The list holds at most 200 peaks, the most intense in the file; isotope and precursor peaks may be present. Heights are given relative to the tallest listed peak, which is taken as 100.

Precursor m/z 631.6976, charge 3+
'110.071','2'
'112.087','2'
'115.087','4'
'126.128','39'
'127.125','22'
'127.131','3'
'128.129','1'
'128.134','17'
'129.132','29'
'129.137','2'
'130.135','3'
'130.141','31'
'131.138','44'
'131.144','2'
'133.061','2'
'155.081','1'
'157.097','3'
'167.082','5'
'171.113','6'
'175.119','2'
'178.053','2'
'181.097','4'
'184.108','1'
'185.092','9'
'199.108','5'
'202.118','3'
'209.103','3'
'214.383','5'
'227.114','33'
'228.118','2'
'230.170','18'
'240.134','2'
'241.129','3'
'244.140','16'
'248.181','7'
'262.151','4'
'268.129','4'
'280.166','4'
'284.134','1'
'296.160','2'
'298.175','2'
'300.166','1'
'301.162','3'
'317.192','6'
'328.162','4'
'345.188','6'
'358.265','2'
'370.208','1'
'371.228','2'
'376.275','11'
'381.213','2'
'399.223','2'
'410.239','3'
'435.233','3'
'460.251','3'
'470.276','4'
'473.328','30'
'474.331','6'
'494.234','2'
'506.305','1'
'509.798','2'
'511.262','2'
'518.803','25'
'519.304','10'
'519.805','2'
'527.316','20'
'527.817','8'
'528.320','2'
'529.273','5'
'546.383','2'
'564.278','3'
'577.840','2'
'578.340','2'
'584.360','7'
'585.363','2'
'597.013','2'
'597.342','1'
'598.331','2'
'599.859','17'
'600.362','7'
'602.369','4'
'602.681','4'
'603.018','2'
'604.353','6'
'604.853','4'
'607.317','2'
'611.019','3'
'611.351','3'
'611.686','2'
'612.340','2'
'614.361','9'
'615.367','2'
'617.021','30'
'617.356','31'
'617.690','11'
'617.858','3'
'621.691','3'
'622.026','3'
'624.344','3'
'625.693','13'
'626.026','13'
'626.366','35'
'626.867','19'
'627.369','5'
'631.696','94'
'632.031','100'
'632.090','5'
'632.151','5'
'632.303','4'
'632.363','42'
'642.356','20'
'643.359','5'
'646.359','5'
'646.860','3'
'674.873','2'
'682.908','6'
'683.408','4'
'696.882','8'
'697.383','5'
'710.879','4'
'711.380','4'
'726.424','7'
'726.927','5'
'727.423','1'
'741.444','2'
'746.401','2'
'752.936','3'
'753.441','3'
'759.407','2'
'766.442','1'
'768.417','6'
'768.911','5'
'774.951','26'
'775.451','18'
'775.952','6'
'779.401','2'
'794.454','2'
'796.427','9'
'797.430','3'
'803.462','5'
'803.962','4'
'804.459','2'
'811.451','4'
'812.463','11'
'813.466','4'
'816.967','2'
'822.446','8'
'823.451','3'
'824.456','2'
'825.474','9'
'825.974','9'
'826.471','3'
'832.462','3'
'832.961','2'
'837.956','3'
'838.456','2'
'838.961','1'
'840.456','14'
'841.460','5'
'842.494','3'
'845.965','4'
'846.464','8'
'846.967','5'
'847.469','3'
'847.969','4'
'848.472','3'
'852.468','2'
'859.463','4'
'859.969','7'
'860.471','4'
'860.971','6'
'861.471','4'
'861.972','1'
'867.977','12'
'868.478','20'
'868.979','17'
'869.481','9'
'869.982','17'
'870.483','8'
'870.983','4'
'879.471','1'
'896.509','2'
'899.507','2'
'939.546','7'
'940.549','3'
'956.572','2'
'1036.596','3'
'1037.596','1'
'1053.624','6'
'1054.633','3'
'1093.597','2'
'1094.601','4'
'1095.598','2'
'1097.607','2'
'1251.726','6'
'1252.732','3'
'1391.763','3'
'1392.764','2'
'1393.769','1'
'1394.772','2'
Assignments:
ion	m/z
y1+ +K[+229.1629]	376.275
y2+ +P	473.328
y3+ +E	602.369
y6+ +PTR	956.572
y7+ +P	1053.624
y7++	527.316
y8++ +T	577.840
y9+ +P	1251.726
y9++	626.366
y10++ +L	682.908
y11++ +S	726.424
y12++ +P	774.951
y13++ +T	825.474
y14+++ +R	602.681
b2+ +SR	244.140
b3+ +T	345.188
b5+ +PS	529.273
b6+ +L	642.356
b7++ +P	370.208
b8+ +T	840.456
b12++	646.359
b13++ +E	710.879
b14++ +P	759.407
y1-H2O+	358.265
y3-H2O+	584.360
y4-NH3+	741.444
y4-NH3++	371.228
y5-NH3+	842.494
y6-NH3+	939.546
y6-NH3++	470.276
y7-NH3+	1036.596
y7-NH3++	518.803
y12-NH3++	766.442
y13-NH3++	816.967
b2-NH3+	227.114
b3-NH3+	328.162
b5-H2O+	511.262
b6-H2O+	624.344
b8-H2O+	822.446
b9-H2O++	460.251
a3+	317.192
a6+	614.361
a8+	812.463
p-H2O+++	625.693
p+++	631.696
PS-CO internal	157.097
PS-H2O internal	167.082
TP-CO internal	171.113
TP-H2O internal	181.097
PS internal	185.092
TP internal	199.108
PSL-H2O internal	280.166
PTP internal	296.160
PSL internal	298.175
TPSL internal	399.223
immonium R-NH3	112.087
whole tag	230.170
reporter	126.128
reporter	127.125
reporter	127.131
reporter	128.129
reporter	128.134
reporter	129.132
reporter	129.137
reporter	130.135
reporter	130.141
reporter	131.138
reporter	131.144
b2-NH3+ 13C	228.118
y2+ 13C	474.331
y7-NH3++ 13C	519.304
y7-NH3++ 13C2	519.805
y7++ 13C	527.817
y7++ 13C2	528.320
y8++ 13C	578.340
y3-H2O+ 13C	585.363
y14+++ 13C	603.018
a6+ 13C	615.367
p-H2O+++ 13C	626.026
y9++ 13C	626.867
y9++ 13C2	627.369
p+++ 13C	632.031
b6+ 13C	643.359
b12++ 13C	646.860
y10++ 13C	683.408
b13++ 13C	711.380
y11++ 13C	726.927
y11++ 13C2	727.423
y12++ 13C	775.451
y12++ 13C2	775.952
a8+ 13C	813.466
b8-H2O+ 13C	823.451
b8-H2O+ 13C2	824.456
y13++ 13C	825.974
y13++ 13C2	826.471
b8+ 13C	841.460
y6-NH3+ 13C	940.549
y7-NH3+ 13C	1037.596
y7+ 13C	1054.633
y9+ 13C	1252.732
Peptide candidates: {"SRTPSLPTPPTREPK[+229.1629]": "99%"}
PTMs: a TMT 6/10/11-plex tag on K15
Theoretical neutral mass: 1892.0683 Da
Precursor error: +1.4 ppm
Share of listed intensity explained: 67%
Bonds covered: 12 of 14
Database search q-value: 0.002
Organism: Homo sapiens
Neutral mass: 1892.071 Da

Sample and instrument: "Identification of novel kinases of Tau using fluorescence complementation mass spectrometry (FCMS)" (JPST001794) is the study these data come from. Source organism: Homo sapiens. Sample conditions: treatment: in vitro phosphorylation by ZAP70. Proteins were digested with trypsin.